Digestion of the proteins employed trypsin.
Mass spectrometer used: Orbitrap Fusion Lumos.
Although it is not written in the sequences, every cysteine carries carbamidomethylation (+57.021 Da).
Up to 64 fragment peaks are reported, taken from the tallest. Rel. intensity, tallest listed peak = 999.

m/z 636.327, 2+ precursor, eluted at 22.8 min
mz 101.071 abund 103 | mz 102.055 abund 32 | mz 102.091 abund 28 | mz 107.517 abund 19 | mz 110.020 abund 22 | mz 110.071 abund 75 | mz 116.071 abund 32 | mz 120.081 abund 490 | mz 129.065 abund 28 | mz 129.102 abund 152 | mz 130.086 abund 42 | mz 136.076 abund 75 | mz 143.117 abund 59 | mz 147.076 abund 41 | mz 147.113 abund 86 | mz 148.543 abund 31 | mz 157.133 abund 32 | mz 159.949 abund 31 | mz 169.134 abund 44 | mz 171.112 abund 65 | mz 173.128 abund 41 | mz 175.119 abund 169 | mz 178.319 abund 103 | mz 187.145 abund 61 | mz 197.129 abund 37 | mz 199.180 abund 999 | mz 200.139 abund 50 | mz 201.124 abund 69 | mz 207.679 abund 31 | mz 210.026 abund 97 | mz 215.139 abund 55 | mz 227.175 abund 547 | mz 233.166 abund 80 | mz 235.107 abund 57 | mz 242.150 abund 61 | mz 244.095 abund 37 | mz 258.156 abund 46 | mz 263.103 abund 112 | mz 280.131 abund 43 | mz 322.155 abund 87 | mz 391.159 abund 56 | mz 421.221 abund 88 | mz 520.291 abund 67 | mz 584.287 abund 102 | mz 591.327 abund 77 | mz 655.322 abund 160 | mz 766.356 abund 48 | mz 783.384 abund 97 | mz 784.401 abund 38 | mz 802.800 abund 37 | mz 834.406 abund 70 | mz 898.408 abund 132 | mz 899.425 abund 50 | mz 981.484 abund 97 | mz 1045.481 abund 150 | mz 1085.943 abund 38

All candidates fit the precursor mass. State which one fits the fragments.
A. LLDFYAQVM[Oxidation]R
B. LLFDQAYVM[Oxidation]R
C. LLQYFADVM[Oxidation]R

Which one? B, LLFDQAYVM[Oxidation]R. Matched b and y ion counts: 6 for A, 9 for B and 5 for C.

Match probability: 99%
Fragment assignments:
101.071 imm(Q)
120.081 imm(F)
136.076 imm(Y)
175.119 y_1
199.180 a_2
227.175 b_2
235.107 internal AY
244.095 internal DQ
258.156 y_2-64
263.103 internal FD
322.155 y_2
391.159 internal FDQ
421.221 y_3
520.291 y_4-64
584.287 y_4
591.327 y_5-64
655.322 y_5
766.356 y_6-17
783.384 y_6
834.406 b_7-17
898.408 y_7
981.484 y_8-64
1045.481 y_8